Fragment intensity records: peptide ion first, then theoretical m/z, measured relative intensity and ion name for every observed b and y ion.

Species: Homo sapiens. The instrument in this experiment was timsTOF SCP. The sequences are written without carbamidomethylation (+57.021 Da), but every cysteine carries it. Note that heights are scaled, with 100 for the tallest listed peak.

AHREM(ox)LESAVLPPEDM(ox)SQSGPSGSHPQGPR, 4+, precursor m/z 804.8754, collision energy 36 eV
521.243:100 [b_9 2+]
554.305:28 [y_5]
570.777:43 [b_10 2+]
627.319:35 [b_11 2+]
835.417:25 [y_8]
982.432:22 [y_19 2+]
1038.974:26 [y_20 2+]
1041.478:3 [b_9]
1088.508:21 [y_21 2+]
1140.547:30 [b_10]

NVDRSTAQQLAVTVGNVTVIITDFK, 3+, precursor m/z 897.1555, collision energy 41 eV
294.181:22 [y_2]
329.146:28 [b_3]
409.208:32 [y_3]
436.715:60 [b_8 2+]
468.774:32 [y_8 2+]
485.247:29 [b_4]
500.744:100 [b_9 2+]
510.256:43 [y_4]
557.286:50 [b_10 2+]
592.805:90 [b_11 2+]
603.840:48 [y_11 2+]
623.340:29 [y_5]
642.339:85 [b_12 2+]
653.374:62 [y_12 2+]
673.326:23 [b_6]
692.863:41 [b_13 2+]
736.424:26 [y_6]
744.363:32 [b_7]
770.908:16 [b_15 2+]
835.492:16 [y_7]
872.422:25 [b_8]
936.540:16 [y_8]
1000.481:29 [b_9]
1034.063:21 [b_20 2+]
1035.609:5 [y_9]
1113.565:11 [b_10]
1149.651:26 [y_10]
1206.673:28 [y_11]
1238.674:41 [y_23 2+]
1283.670:15 [b_12]
1305.741:27 [y_12]

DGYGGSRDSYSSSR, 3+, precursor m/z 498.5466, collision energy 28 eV
349.183:42 [y_3]
436.215:51 [y_4]
479.223:58 [y_8 2+]
551.250:66 [y_10 2+]
579.760:100 [y_11 2+]
599.278:32 [y_5]
661.292:68 [y_12 2+]
686.310:17 [y_6]
689.803:63 [y_13 2+]
801.337:35 [y_7]

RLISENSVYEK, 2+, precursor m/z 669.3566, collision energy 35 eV
276.155:32 [y_2]
383.277:73 [b_3]
439.219:84 [y_3]
538.287:100 [y_4]
599.351:44 [b_5]
625.319:48 [y_5]
713.394:63 [b_6]
739.362:52 [y_6]
800.426:45 [b_7]
868.405:51 [y_7]
899.495:77 [b_8]
955.437:27 [y_8]
1062.558:41 [b_9]
1191.600:59 [b_10]

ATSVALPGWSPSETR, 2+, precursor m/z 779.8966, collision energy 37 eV
359.193:50 [b_4]
430.230:100 [b_5]
543.314:31 [b_6]
676.326:44 [y_6]
862.405:40 [y_7]
919.427:24 [y_8]
1016.480:61 [y_9]
1129.564:4 [y_10]
1200.601:20 [y_11]

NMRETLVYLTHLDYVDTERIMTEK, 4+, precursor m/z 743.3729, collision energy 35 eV
504.263:65 [y_8 2+]
632.282:51 [b_5]
679.848:70 [b_11 2+]
692.842:7 [y_11 2+]
736.390:78 [b_12 2+]
745.366:73 [b_6]
793.903:90 [b_13 2+]
844.435:51 [b_7]
875.427:100 [y_14 2+]
982.483:53 [b_16 2+]
1007.498:35 [b_8]
1064.025:64 [y_17 2+]
1120.582:28 [b_9]
1221.614:54 [y_10]

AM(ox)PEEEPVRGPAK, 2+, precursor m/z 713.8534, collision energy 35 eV
315.203:64 [y_3]
445.175:100 [b_4]
528.325:61 [y_5]
627.394:53 [y_6]
703.260:57 [b_6]
724.446:62 [y_7]
853.489:50 [y_8]
899.382:32 [b_8]
982.532:47 [y_9]
1111.574:68 [y_10]
1208.627:50 [y_11]

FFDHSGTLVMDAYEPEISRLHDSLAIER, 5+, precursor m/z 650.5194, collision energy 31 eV
295.144:30 [b_2]
488.283:48 [y_4]
601.367:31 [y_5]
648.855:100 [y_11 2+]
661.298:4 [b_12 2+]
688.399:15 [y_6]
691.283:15 [b_6]
769.918:44 [y_13 2+]
792.331:34 [b_7]
803.426:21 [y_7]
818.444:51 [y_14 2+]
882.966:35 [y_15 2+]
905.415:21 [b_8]
964.497:56 [y_16 2+]
1000.016:37 [y_17 2+]
1004.484:27 [b_9]
1057.529:51 [y_18 2+]
1135.524:4 [b_10]

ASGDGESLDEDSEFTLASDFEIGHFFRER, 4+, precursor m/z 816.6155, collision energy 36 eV
331.125:20 [b_4]
388.146:18 [b_5]
446.233:33 [y_6 2+]
474.744:46 [y_7 2+]
517.189:27 [b_6]
595.807:24 [y_9 2+]
604.221:38 [b_7]
669.341:36 [y_10 2+]
717.305:22 [b_8]
726.855:43 [y_11 2+]
770.371:37 [y_12 2+]
805.889:33 [y_13 2+]
832.332:12 [b_9]
862.431:28 [y_14 2+]
912.955:32 [y_15 2+]
961.375:31 [b_10]
986.489:100 [y_16 2+]
1152.040:28 [y_19 2+]
1216.561:20 [y_20 2+]
1274.075:20 [y_21 2+]
1292.476:13 [b_13]

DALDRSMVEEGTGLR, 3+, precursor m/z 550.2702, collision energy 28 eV
288.203:64 [y_2]
300.155:70 [b_3]
345.224:63 [y_3]
381.193:65 [y_7 2+]
395.182:85 [b_7 2+]
415.182:64 [b_4]
430.727:65 [y_8 2+]
446.272:51 [y_4]
503.294:63 [y_5]
509.237:74 [b_9 2+]
571.283:26 [b_5]
617.814:76 [y_11 2+]
632.336:100 [y_6]
658.315:57 [b_6]
675.328:36 [y_12 2+]
731.870:73 [y_13 2+]
761.379:56 [y_7]
789.356:86 [b_7]
860.447:52 [y_8]
888.424:45 [b_8]
991.488:13 [y_9]
1017.467:79 [b_9]
1146.510:16 [b_10]